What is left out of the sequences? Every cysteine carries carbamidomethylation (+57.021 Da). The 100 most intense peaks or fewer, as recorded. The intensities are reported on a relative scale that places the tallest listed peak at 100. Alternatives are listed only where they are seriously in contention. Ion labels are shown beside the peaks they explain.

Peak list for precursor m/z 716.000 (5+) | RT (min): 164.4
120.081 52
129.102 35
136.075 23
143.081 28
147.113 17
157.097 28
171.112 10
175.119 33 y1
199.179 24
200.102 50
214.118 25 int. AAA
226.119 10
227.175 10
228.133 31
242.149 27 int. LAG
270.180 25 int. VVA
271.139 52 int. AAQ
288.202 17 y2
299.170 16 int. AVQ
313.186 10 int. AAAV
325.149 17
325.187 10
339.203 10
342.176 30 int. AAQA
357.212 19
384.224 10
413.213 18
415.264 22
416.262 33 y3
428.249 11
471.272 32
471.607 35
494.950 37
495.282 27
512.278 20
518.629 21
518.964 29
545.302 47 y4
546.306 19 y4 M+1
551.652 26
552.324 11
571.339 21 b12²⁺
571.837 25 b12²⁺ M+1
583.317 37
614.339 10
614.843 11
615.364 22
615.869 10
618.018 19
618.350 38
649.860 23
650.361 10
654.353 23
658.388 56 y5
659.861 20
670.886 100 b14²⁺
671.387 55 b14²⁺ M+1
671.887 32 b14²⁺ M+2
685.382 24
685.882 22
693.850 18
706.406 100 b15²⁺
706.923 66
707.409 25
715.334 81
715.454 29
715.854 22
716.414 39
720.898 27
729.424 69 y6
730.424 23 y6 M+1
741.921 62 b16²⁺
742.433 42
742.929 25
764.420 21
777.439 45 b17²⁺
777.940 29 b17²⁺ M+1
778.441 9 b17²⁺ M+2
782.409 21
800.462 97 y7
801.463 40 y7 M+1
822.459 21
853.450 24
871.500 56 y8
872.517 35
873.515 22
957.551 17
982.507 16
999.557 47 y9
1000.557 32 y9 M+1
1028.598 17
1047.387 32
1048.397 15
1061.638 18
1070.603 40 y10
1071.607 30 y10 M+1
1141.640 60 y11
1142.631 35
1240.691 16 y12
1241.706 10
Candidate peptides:
1) LPVSLAGHPVVAAQAAAVQAAAAQAAVAAQAAALEQLR with an M+1 precursor | 0.90
Molecular formula: C157H264N48O47
Theoretical neutral mass: 3573.9743 Da
Matched intensity: 46%
Backbone bonds with an ion: 17 of 37
Protein match: AT-rich interactive domain-containing protein 3A (ARID3A, Q99856)
Location: 413-450
Order not shown by the fragments: L1-A12, A13-Q14, V18-A26

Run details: The sample was taken from Homo sapiens. Sample details: run type: fraction series; strain: HEK293; material: cells; dose: 1 mg peptide; fraction: 04. Protease used: trypsin. Fragmented using HCD.